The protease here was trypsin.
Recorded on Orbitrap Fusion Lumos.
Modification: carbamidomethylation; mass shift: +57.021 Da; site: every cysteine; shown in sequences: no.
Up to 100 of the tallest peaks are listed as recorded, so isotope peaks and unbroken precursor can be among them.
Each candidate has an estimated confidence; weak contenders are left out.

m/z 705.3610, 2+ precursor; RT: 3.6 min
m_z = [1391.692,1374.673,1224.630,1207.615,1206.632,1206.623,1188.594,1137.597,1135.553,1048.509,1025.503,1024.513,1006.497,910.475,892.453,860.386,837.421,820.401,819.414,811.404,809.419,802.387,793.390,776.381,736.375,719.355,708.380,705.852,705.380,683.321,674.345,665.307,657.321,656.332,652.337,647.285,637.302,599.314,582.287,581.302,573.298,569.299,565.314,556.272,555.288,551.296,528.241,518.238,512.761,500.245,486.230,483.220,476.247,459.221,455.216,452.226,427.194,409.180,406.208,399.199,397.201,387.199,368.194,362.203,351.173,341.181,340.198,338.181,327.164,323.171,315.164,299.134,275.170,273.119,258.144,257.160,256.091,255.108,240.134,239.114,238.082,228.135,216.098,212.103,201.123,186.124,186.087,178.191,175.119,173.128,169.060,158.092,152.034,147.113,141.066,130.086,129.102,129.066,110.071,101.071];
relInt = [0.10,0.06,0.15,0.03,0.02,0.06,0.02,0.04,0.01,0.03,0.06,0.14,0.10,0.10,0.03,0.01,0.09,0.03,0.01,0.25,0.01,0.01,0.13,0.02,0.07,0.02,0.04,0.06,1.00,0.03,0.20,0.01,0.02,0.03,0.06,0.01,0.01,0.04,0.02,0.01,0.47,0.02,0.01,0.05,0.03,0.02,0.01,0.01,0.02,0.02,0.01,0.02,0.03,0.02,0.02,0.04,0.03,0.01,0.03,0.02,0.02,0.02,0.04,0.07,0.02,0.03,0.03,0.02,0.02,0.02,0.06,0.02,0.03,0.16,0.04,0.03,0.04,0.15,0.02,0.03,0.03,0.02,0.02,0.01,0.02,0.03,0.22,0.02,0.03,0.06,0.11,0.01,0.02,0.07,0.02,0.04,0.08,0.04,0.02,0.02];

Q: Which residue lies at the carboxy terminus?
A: Residue: lysine (K).

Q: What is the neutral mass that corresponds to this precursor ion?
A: It is 1408.707 Da, since (m/z − 1.00728) × 2 gives that value.

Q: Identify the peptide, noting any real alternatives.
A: GQSINVHTPNSQK
ID confidence: 99%
Alternatives: none

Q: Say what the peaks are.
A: {"573.298": "y5", "811.404": "y7", "186.087": "b2", "674.345": "y6", "273.119": "b3", "1224.630": "y11", "255.108": "b3-H2O", "1024.513": "y9", "793.390": "y7-H2O", "169.060": "b2-NH3", "1006.497": "y9-H2O", "910.475": "y8", "837.421": "b8", "129.102": "y1-H2O", "362.203": "y3", "147.113": "y1", "736.375": "b7", "1206.623": "y11-H2O", "315.164": "SIN internal", "173.128": "SI-CO internal", "556.272": "y5-NH3", "130.086": "y1-NH3", "258.144": "y2-NH3", "452.226": "NVHT internal", "368.194": "b4-H2O", "1137.597": "y10", "599.314": "b6", "256.091": "b3-NH3", "708.380": "a7", "275.170": "y2", "555.288": "y5-H2O", "239.114": "HT internal", "820.401": "b8-NH3", "427.194": "PNSQ internal", "1207.615": "y11-H2O 13C", "406.208": "y7(2+)", "257.160": "y2-H2O", "656.332": "y6-H2O", "1048.509": "b10", "476.247": "y4", "110.071": "Imm-H", "101.071": "Imm-Q", "459.221": "y4-NH3", "512.761": "y9(2+)", "657.321": "y6-NH3", "216.098": "QS internal", "201.123": "SI internal", "582.287": "b6-NH3", "500.245": "b5", "299.134": "PNS internal", "397.201": "y7-H2O(2+)", "483.220": "b5-NH3", "338.181": "VHT internal", "228.135": "IN internal", "569.299": "y10(2+)", "819.414": "b8-H2O", "581.302": "b6-H2O", "1135.553": "b11", "158.092": "a2", "212.103": "PN internal"}

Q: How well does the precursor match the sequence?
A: Calculated m/z 705.3602 implies an error of +1.1 ppm.